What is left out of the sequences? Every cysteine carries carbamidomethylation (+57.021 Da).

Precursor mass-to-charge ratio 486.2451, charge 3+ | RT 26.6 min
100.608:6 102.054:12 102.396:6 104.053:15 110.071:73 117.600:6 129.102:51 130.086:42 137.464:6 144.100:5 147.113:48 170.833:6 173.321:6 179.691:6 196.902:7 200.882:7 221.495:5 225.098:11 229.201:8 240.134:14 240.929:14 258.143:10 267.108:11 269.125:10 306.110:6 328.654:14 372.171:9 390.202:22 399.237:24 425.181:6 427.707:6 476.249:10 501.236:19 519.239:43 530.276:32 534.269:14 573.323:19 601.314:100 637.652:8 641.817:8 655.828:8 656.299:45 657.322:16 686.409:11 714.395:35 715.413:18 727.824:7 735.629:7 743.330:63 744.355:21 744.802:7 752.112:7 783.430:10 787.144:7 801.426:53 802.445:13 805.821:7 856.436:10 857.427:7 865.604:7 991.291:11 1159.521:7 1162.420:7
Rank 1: ERLMALSHENEK (prob. 99%)
Molecular formula: C60H101N19O21S
Theoretical neutral mass: 1455.7140 Da
Mass error: -0.4 ppm
Intensity explained: 70%
Cleavages seen: 8 of 11
Taxon: Homo sapiens
Order not fixed by the main ion series: E1-L3, N10-E11
Peak identities: 102.054: a1+, 104.053: immonium M, 110.071: immonium H, 129.102: y1-H2O+, 130.086: y1-NH3+, 147.113: y1+, 225.098: internal SH, 258.143: y2-H2O+, 267.108: internal HE, 269.125: b2-NH3+, 328.654: y5++, 372.171: y6++, 390.202: y3+, 399.237: b3+, 501.236: y4-H2O+, 519.239: y4+, 530.276: b4+, 534.269: b9++, 601.314: b5+, 655.828: y11-NH3++, 656.299: y5+, 714.395: b6+, 743.330: y6+, 783.430: b7-H2O+, 801.426: b7+

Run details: Organism: Homo sapiens. The protease used was trypsin. Precursor fragmentation: HCD.